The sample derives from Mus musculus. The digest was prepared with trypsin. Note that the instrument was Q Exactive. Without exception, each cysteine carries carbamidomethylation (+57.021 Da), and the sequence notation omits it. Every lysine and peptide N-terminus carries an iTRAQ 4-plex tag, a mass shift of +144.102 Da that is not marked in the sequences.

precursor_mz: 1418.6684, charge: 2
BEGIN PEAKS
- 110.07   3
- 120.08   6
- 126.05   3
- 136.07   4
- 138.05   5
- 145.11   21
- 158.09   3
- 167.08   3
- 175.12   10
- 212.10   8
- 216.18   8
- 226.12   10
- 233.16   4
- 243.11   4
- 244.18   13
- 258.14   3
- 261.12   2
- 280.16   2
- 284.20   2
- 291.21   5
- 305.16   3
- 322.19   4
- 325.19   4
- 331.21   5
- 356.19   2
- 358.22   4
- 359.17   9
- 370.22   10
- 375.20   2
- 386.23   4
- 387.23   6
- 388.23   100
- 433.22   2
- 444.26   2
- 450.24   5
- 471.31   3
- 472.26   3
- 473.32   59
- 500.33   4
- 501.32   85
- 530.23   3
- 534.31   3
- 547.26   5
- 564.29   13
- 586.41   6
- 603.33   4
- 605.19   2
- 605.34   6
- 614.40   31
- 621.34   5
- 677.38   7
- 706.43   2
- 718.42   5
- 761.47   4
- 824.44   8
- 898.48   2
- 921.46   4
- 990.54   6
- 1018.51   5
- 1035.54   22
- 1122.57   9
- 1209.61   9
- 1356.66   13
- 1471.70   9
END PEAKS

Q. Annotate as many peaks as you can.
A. 175.12 [y1] | 322.19 [y2] | 450.24 [y3] | 564.29 [y4] | 677.38 [y5] | 824.44 [y6] | 1035.54 [y8] | 1122.57 [y9] | 1209.61 [y10] | 1356.66 [y11] | 1471.70 [y12] | 244.18 [b1] | 331.21 [b2] | 388.23 [b3] | 501.32 [b4] | 614.40 [b5] | 761.47 [b6] | 990.54 [b8] | 158.09 [y1-17] | 305.16 [y2-17] | 433.22 [y3-17] | 547.26 [y4-17] | 921.46 [y7-17] | 1018.51 [y8-17] | 370.22 [b3-18] | 216.18 [a1] | 473.32 [a4] | 586.41 [a5] | 212.10 [int PN] | 243.11 [int NQ] | 258.14 [int SGI] | 284.20 [int GIL] | 356.19 [int INQ] | 359.17 [int PNF] | 375.20 [int LFN] | 472.26 [int PNFI] | 120.08 [immonium F] | 145.11 [cleaved tag]

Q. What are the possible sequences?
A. VSGILFNDEMDDFSSPNFINQFR
Probability correct: 99%

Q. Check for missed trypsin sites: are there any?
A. Missed sites: 0.

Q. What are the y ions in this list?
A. y1, y2, y3, y4, y5, y6, y8, y9, y10, y11 and y12.

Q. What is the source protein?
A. Glutathione hydrolase 1 proenzyme (Ggt1, Q60928), residues 411 to 433.